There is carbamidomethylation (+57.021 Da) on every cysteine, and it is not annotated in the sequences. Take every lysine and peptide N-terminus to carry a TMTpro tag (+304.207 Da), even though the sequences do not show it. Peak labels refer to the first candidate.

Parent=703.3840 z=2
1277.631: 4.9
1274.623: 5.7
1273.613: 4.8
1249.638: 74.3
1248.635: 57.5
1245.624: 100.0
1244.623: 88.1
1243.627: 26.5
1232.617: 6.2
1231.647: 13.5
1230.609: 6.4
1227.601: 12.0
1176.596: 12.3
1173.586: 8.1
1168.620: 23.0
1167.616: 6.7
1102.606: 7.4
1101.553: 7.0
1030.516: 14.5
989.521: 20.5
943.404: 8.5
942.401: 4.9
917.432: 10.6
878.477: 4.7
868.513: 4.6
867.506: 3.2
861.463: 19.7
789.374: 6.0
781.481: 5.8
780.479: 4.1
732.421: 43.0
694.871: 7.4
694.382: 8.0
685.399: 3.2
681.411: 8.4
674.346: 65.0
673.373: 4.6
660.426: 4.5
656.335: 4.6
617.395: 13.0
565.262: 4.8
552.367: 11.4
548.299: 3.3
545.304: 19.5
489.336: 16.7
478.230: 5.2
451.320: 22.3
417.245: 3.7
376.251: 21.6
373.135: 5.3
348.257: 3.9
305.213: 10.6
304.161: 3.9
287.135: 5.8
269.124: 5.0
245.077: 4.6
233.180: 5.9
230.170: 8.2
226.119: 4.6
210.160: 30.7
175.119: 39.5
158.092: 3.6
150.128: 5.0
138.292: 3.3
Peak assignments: 175.119 (y1), 304.161 (y2), 417.245 (y3), 545.304 (y4), 674.346 (y5), 789.374 (y6), 917.432 (y7), 1030.516 (y8), 376.251 (b1), 489.336 (b2), 617.395 (b3), 732.421 (b4), 861.463 (b5), 989.521 (b6), 1102.606 (b7), 1231.647 (b8), 158.092 (y1-NH3), 287.135 (y2-NH3), 656.335 (y5-H2O), 348.257 (a1), 694.382 (prec-H2O^2), 694.871 (prec-NH3^2), 373.135 (int. QDE), 305.213 (cleaved tag)
Potential peptides:
1. AIQDEQLER (prob. 99%)
Modifications: only the fixed ones
Calculated monoisotopic mass: 1404.7533 Da
Mass error: +0.1 ppm
Intensity explained: 37%
Bond coverage: 8 of 8
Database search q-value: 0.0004
Protein: Transmembrane protein 266 (Tmem266, Q8BZB3)
Species: Mus musculus
Observed mass: 1404.753 Da

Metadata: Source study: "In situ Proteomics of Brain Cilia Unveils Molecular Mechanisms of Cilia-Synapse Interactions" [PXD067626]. Organism: Mus musculus. Recorded for this sample: extract: streptavidin-enriched biotinylated proteins; fraction: fraction 1. Protein cleavage by trypsin. Fragmentation was carried out by HCD.